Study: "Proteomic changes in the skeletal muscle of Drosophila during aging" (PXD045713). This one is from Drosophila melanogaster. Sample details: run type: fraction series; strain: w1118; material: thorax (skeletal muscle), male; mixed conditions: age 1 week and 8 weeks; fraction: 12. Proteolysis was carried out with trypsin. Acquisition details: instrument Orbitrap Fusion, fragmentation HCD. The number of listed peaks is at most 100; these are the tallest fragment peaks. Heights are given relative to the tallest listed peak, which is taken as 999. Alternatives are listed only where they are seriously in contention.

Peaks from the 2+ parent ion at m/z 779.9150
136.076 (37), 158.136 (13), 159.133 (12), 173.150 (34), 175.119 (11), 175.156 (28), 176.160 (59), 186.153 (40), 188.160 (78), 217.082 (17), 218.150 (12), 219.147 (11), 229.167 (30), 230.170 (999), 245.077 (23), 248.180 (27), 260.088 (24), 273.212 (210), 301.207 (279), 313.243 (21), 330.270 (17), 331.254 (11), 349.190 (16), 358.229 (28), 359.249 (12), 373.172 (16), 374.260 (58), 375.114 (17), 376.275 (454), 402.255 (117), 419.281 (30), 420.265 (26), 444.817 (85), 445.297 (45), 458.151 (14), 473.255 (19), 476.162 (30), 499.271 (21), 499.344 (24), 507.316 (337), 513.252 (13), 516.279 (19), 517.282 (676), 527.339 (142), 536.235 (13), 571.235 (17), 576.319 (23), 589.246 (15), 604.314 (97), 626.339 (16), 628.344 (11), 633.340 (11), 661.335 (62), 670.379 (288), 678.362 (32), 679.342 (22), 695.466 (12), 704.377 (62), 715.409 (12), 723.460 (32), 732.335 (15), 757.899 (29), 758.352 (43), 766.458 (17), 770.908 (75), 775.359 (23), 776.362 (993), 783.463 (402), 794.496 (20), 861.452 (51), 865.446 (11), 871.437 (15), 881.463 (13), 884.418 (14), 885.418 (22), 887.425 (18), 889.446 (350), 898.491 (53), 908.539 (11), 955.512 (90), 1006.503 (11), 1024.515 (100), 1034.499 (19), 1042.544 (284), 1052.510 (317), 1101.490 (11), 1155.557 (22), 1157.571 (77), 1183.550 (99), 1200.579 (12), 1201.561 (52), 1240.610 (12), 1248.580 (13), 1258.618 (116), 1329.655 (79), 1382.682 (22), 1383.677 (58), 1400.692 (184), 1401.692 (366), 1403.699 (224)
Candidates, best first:
1) (+229.16)-ATDSGDLYMK(+229.16) (99%)
PTMs: a TMT 6/10/11-plex tag on the N-terminus and a TMT 6/10/11-plex tag on K10 | Formula: C62[13C]8H113N13[15N]2O22S | Calculated monoisotopic mass: 1557.8114 Da | Matched intensity: 74% | Observed mass: 1557.815 Da | Residues the ladder does not order: none
Assignments: {"136.076": "immonium Y", "217.082": "int. TD", "230.170": "whole tag", "260.088": "int. DSG", "273.212": "a1", "301.207": "b1", "359.249": "y1-NH3", "373.172": "int. SGDL", "374.260": "a2", "375.114": "int. DSGD", "376.275": "y1", "402.255": "b2", "499.271": "b3-H2O", "507.316": "y2", "517.282": "b3", "576.319": "a4", "604.314": "b4", "633.340": "a5", "661.335": "b5", "670.379": "y3", "758.352": "b6-H2O", "770.908": "precursor-H2O++", "776.362": "b6", "783.463": "y4", "861.452": "a7", "871.437": "b7-H2O", "881.463": "y5-NH3", "889.446": "b7", "898.491": "y5", "955.512": "y6", "1024.515": "a8", "1034.499": "b8-H2O", "1042.544": "y7", "1052.510": "b8", "1155.557": "a9", "1157.571": "y8", "1183.550": "b9", "1240.610": "y9-H2O", "1258.618": "y9"}